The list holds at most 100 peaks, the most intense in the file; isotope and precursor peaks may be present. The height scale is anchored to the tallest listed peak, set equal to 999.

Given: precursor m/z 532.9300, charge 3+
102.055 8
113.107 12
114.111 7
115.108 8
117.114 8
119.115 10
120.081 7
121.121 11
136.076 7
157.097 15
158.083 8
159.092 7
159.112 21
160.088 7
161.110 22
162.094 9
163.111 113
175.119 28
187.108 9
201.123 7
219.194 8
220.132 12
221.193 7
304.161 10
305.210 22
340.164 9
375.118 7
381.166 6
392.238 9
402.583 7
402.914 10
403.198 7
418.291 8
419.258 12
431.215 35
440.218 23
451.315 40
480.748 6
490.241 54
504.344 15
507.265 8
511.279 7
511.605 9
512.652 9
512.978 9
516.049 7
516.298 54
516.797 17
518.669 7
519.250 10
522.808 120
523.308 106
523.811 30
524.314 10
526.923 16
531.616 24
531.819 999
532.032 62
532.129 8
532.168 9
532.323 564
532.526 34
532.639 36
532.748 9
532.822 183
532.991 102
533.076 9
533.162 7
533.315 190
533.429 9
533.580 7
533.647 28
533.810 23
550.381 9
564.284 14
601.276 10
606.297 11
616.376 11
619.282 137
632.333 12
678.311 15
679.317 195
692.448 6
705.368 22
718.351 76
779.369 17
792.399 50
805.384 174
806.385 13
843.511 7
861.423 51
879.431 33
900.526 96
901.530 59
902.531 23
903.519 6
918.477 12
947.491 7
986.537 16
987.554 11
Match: [iTRAQ8plex]-SN[Deamidated]GDISVEWER - 99%
Formula: C61[13C]7H105N18[15N]O25
Calculated monoisotopic mass: 1595.7734 Da
Mass error: -3.3 ppm
Explained intensity: 23%
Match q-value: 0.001
Source protein: Uncharacterized protein (PHATRDRAFT_49286, B7GA37)
Observed mass: 1595.768 Da
Residues the ladder does not order: none
Interpreted peaks: {"679.317": "b4", "805.384": "y6", "619.282": "y4", "718.351": "y5", "490.241": "y3", "861.423": "b6-H2O", "792.399": "b5", "879.431": "b6", "175.119": "y1", "305.210": "tag ion", "159.112": "internal SV-CO", "526.923": "prec-H2O+++", "564.284": "b3", "806.385": "y6 isotope", "918.477": "y7", "113.107": "reporter", "121.121": "reporter", "119.115": "reporter", "601.276": "y4-H2O", "304.161": "y2", "392.238": "b1", "187.108": "internal SV", "115.108": "reporter", "102.055": "imm(E)", "507.265": "b2", "117.114": "reporter", "201.123": "internal IS", "159.092": "imm(W)", "114.111": "reporter", "403.198": "y6++"}

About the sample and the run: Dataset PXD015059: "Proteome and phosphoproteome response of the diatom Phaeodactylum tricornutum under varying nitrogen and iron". The sample was prepared from Phaeodactylum tricornutum. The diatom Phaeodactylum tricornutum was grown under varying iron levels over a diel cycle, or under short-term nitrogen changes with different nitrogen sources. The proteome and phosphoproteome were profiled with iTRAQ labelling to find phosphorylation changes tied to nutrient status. Conditions of this sample: material: cells. Enzyme: trypsin. Note that the instrument was LTQ Orbitrap Velos.